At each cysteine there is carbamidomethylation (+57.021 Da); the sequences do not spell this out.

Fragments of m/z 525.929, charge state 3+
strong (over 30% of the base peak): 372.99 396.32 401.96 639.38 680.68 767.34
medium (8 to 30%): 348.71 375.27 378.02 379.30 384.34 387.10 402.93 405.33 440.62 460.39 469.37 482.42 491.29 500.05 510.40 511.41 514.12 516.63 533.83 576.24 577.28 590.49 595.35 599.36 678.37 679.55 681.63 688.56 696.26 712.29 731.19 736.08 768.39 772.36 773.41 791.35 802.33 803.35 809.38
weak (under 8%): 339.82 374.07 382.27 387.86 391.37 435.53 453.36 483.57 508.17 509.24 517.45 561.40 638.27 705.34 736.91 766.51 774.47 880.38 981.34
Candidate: DHQTITIQEMPEK(+6) (confidence 0.99)
Calculated mass: 1574.7706 Da; Stretches of unproven order: H2-I5, P11-E12
Matched peaks:
* 767.34 = y6
* 396.32 = b7-H2O++
* 639.38 = y5
* 405.33 = b7++
* 469.37 = b8++
* 595.35 = b5
* 491.29 = y8++
* 384.34 = y6++
* 510.40 = y4
* 460.39 = b8-H2O++
* 379.30 = y3
* 599.36 = b10++
* 712.29 = b12++
* 678.37 = b6-H2O
* 348.71 = b6++
* 809.38 = b7
* 731.19 = y12++
* 768.39 = y6 iso1
* 533.83 = b9++
* 679.55 = b6-H2O iso1
* 880.38 = y7
* 339.82 = b6-H2O++

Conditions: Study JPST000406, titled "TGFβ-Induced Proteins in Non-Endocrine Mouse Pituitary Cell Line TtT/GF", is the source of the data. Source species: Mus musculus. Enzyme used for proteolysis: trypsin. MS used: LTQ Orbitrap. Low-resolution MS/MS; allow 0.5 m/z on fragment masses.